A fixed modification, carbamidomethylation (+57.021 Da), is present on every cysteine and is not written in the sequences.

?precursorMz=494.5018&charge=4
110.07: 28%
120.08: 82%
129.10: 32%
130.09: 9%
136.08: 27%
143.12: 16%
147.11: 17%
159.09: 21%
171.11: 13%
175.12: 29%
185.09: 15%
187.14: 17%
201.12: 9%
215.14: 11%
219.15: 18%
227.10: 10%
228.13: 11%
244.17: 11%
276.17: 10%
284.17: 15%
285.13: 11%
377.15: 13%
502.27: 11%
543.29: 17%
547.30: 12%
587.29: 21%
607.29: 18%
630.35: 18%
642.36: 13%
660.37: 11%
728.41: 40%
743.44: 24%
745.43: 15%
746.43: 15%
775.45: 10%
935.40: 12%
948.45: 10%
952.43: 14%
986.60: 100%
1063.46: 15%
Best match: DPSQHPCLQALPSIFHK (prob. 0.90)
Formula: C88H135N25O25S; Theoretical neutral mass: 1973.9782 Da; Cleavages seen: 5 of 16; Observed mass: 1973.978 Da; Residues the ladder does not order: D1-L8, A10-L11, P12-F15
Assigned peaks:
110.07: 28% = Imm-H
120.08: 82% = Imm-F
129.10: 32% = y1-H2O
130.09: 9% = y1-NH3
136.08: 27% = n/a
143.12: 16% = n/a
147.11: 17% = y1
159.09: 21% = n/a
171.11: 13% = n/a
175.12: 29% = n/a
185.09: 15% = a2
187.14: 17% = n/a
201.12: 9% = n/a
215.14: 11% = n/a
219.15: 18% = n/a
227.10: 10% = n/a
228.13: 11% = n/a
244.17: 11% = n/a
276.17: 10% = n/a
284.17: 15% = y2
285.13: 11% = n/a
377.15: 13% = n/a
502.27: 11% = n/a
543.29: 17% = n/a
547.30: 12% = n/a
587.29: 21% = n/a
607.29: 18% = n/a
630.35: 18% = n/a
642.36: 13% = n/a
660.37: 11% = n/a
728.41: 40% = y6
743.44: 24% = n/a
745.43: 15% = n/a
746.43: 15% = n/a
775.45: 10% = n/a
935.40: 12% = b8
948.45: 10% = n/a
952.43: 14% = n/a
986.60: 100% = n/a
1063.46: 15% = b9

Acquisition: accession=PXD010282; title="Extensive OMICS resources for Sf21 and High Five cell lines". Species listed for the study: Spodoptera frugiperda and Trichoplusia ni. Sample conditions: strain: Sf21; material: cells; extract: tryptic peptides, high pH reversed-phase prefractionated; method: MaxQuant Andromeda peak list, HCD FTMS. Proteins were digested with trypsin. Multiply charged fragments may be listed at their singly charged m/z, since the data were charge-deconvoluted.